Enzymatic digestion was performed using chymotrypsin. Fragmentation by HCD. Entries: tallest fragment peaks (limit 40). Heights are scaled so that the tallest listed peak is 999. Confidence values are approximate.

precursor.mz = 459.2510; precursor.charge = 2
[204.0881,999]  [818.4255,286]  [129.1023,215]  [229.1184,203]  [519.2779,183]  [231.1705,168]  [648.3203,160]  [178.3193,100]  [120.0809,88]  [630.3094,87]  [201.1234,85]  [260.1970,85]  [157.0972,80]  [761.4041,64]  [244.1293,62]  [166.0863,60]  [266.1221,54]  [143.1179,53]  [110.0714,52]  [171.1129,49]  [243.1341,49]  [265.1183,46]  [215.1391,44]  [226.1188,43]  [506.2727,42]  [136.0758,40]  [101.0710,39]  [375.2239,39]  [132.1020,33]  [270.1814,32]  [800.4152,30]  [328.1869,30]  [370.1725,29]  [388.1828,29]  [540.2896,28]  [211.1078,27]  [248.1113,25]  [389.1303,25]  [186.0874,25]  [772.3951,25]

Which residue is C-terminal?
Leucine or isoleucine, i.e. L/I.

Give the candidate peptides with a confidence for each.
VGLEGSDKL, very high, 99%

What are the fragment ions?
a2 at 129.1023 | y1 at 132.1020 | b2 at 157.0972 | y2 at 260.1970 | b3 at 270.1814 | y3 at 375.2239 | GSDK internal at 388.1828 | EGSD internal at 389.1303 | y5 at 519.2779 | y6-H2O at 630.3094 | y6 at 648.3203 | y7 at 761.4041 | y8-H2O at 800.4152 | y8 at 818.4255

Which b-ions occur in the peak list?
b2 and b3.